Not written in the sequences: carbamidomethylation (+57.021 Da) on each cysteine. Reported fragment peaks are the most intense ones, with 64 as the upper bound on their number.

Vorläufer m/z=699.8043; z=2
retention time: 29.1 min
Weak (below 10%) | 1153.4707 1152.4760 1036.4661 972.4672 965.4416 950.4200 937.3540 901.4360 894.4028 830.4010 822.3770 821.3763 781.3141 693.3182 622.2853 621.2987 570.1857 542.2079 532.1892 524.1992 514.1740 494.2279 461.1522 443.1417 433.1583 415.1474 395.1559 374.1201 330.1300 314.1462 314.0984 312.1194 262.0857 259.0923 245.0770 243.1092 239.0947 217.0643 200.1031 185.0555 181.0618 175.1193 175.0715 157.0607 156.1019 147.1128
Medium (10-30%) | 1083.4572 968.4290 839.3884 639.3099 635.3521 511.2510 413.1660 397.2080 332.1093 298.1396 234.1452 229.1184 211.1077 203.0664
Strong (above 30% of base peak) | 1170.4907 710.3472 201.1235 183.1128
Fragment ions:
| m/z | ion |
|---|---|
| 201.1235 | a2+ |
| 1170.4907 | y10+ |
| 710.3472 | y6+ |
| 839.3884 | y7+ |
| 511.2510 | y4+ |
| 203.0664 | internal SD |
| 229.1184 | b2+ |
| 968.4290 | y8+ |
| 234.1452 | y2+ |
| 639.3099 | y5+ |
| 211.1077 | b2-H2O+ |
| 1083.4572 | y9+ |
| 332.1093 | internal SDE |
| 397.2080 | y3+ |
| 298.1396 | b3-H2O+ |
| 413.1660 | b4-H2O+ |
| 147.1128 | y1+ |
| 245.0770 | internal DE |
| 622.2853 | y5-NH3+ |
| 950.4200 | y8-H2O+ |
| 259.0923 | internal EE |
| 374.1201 | internal DEE |
| 175.0715 | internal SD-CO |
| 1153.4707 | y10-NH3+ |
| 1152.4760 | y10-H2O+ |
| 243.1092 | internal QN |
| 314.0984 | internal SDE-H2O |
| 314.1462 | internal AQN |
| 461.1522 | internal SDEE |
| 185.0555 | internal SD-H2O |
| 693.3182 | y6-NH3+ |
| 822.3770 | y7-H2O+ 13C |
| 542.2079 | b5-H2O+ |
| 200.1031 | internal AQ |
| 821.3763 | y7-H2O+ |
| 330.1300 | internal EEA |
| 494.2279 | y4-NH3+ |
| 621.2987 | y5-H2O+ |
| 312.1194 | internal EEA-H2O |
What it could be:
#1 EVSDEEAQNYSK - confident
Modifications: none
Calculated mass: 1397.5947 Da
Matched intensity: 79%
Cleavages seen: 10 of 11
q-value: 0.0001
Protein: Rab family GTPase (EHI_040310, A0A8U0WPB0)
Protein positions: 126-137
Observed mass: 1397.594 Da

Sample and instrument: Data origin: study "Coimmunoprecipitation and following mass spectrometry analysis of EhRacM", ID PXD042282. The origin of the sample is Entamoeba histolytica HM-1:IMSS. Experimental condition: strain: HM-1:IMSS; material: trophozoites; genotype: empty vector (pEhEx-HA mock); treatment: DSP crosslinking; medium: BIS medium; extract: anti-HA co-immunoprecipitation eluate. Digestion: trypsin. MS/MS acquired on Orbitrap Fusion Lumos.